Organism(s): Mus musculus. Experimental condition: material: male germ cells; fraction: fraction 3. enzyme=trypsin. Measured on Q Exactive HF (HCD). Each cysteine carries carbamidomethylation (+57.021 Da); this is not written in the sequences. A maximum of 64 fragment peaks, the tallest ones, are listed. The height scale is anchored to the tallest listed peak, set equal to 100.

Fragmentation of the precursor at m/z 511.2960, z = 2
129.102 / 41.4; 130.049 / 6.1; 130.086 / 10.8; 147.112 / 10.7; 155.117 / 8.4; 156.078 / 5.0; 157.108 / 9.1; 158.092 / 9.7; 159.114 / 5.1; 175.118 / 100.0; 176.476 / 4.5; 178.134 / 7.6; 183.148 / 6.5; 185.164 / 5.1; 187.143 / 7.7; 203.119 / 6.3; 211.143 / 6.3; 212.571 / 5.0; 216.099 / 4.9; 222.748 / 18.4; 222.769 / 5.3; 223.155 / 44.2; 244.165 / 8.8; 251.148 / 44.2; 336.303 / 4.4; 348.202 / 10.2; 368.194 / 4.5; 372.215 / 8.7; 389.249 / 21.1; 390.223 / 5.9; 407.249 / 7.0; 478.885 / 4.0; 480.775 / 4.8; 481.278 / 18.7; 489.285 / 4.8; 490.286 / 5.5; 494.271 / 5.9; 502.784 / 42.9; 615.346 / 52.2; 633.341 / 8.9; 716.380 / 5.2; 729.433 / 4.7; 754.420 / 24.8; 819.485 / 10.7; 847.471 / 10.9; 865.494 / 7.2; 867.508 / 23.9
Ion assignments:
mz,ion
175.118,y1
389.249,y3
615.346,y5
251.148,b2
407.249,b3
633.341,b5
847.471,b7
157.108,y1-H2O
158.092,y1-NH3
754.420,y6-NH3
390.223,b3-NH3
716.380,b6-H2O
223.155,a2
502.784,precursor-NH3^2+
Potential peptides:
1) HLRPETLR 90%
Molecular formula: C44H76N16O12
Calculated mass: 1020.5829 Da
Error: -5.3 ppm
Explained intensity: 57%
Cleavages seen: 4 of 7
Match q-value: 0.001
Taxon: Mus musculus